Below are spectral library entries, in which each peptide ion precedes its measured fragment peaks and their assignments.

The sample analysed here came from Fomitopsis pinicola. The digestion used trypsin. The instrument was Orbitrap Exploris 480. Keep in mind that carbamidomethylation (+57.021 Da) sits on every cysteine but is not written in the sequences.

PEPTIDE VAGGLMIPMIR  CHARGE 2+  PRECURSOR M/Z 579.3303
120.0807; 1000,
129.1024; 221,
130.0860; 153,
143.1184; 153 a2+,
147.1129; 160,
149.0451; 211,
159.0920; 203,
167.0552; 169,
171.1126; 141 b2+,
175.1189; 127 y1+,
226.5334; 238,
226.5663; 317,
228.1353; 88 b3+,
230.1129; 215,
233.1645; 717,
239.0942; 103,
261.1599; 178,
276.1558; 125,
285.0103; 105,
299.0622; 156,
301.0591; 103,
343.1974; 124,
355.0699; 152,
357.0683; 276,
407.1975; 200,
418.9942; 84,
475.0071; 109,
516.2983; 219 y4+,
554.2644; 226,
612.4058; 81,
629.3811; 125 y5+,
667.3485; 222,
711.4713; 74,
760.4213; 214 y6+,
778.3813; 78,
795.3956; 79,
896.4510; 351,
987.5411; 281 y9+,
1044.5238; 80,
1058.5746; 120 y10+
Chance of being right: 99%

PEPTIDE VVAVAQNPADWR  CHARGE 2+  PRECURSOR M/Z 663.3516
120.0807; 92,
127.0494; 70,
129.1029; 142,
130.0868; 86,
143.1181; 305 int VA-CO,
147.1138; 104,
171.1128; 204 int VA,
171.1492; 693 a2+,
175.1197; 248 y1+,
186.7648; 88,
187.0906; 141,
199.1445; 1000 b2+,
222.9033; 74,
226.5583; 766,
235.0941; 100,
242.1515; 97 int AVA,
270.1818; 971 b3+,
341.2145; 138,
361.1976; 847 y2+,
622.8287; 88,
644.3125; 475 y5+,
758.3622; 366 y6+,
886.4102; 351 y7+,
887.4335; 140,
957.4565; 878 y8+,
1056.5183; 317 y9+,
1127.5591; 646 y10+
Chance of being right: 99%